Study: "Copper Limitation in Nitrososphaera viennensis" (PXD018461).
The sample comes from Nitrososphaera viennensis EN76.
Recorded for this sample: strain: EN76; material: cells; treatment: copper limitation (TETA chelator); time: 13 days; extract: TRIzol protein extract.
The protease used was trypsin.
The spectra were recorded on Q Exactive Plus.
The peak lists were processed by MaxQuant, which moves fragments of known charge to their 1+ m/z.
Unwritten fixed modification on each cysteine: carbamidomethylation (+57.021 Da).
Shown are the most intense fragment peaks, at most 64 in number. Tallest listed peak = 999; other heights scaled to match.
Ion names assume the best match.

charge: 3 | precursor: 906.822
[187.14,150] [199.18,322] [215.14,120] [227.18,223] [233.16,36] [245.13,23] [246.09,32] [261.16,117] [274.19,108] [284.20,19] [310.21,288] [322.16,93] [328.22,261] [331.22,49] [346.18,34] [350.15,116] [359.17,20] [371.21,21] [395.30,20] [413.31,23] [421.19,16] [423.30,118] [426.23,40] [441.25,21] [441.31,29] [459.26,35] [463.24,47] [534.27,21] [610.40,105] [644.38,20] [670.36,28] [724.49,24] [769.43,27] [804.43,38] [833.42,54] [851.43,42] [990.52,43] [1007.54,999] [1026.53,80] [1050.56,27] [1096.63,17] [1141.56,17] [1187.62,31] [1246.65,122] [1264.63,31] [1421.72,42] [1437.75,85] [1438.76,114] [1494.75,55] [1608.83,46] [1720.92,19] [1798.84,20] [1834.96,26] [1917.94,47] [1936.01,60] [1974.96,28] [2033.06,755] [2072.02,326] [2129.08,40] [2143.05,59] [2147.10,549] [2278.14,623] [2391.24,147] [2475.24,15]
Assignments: y2+ +RR (331.22); y5+ +IAE (644.38); y8+ +PHE (1007.54); y11+ +AAD (1264.63); y13+ +MV (1494.75); y14++ +I (804.43); y15+ +L (1720.92); y16+ +N (1834.96); y17+ +T (1936.01); y18+ +P (2033.06); y19+ +N (2147.10); y20+ +M (2278.14); y21+ +I (2391.24); y22++ +T (1246.65); b2+ +LI (227.18); b3+ +T (328.22); b4+ +I (441.31); y19-H2O+ (2129.08); y22-NH3+ (2475.24); b3-H2O+ (310.21); b4-H2O+ (423.30); a2+ (199.18); a4+ (413.31); internal-IT-CO (187.14); internal-IT (215.14); internal-IM (245.13); internal-MN (246.09); internal-TIM (346.18); internal-IMN (359.17); internal-ADPH (421.19); internal-PTNL (426.23); internal-ITIM (459.26); internal-PTNLIM (670.36)
Potential peptides:
* LITIMNPTNLIMVAADPHEIAERR - confident
Mods: none
Chemical formula: C118H200N34O35S2
Monoisotopic mass: 2717.4357 Da
Explained intensity: 74%
Bonds covered: 14 of 23
Protein: Adenylate kinase (adkA, A0A060HR20)
Location: 111-134
Taxon: Nitrososphaera viennensis
Neutral mass: 2717.444 Da
Order taken from the database: M12-V13, A14-D16, P17-E19, I20-E22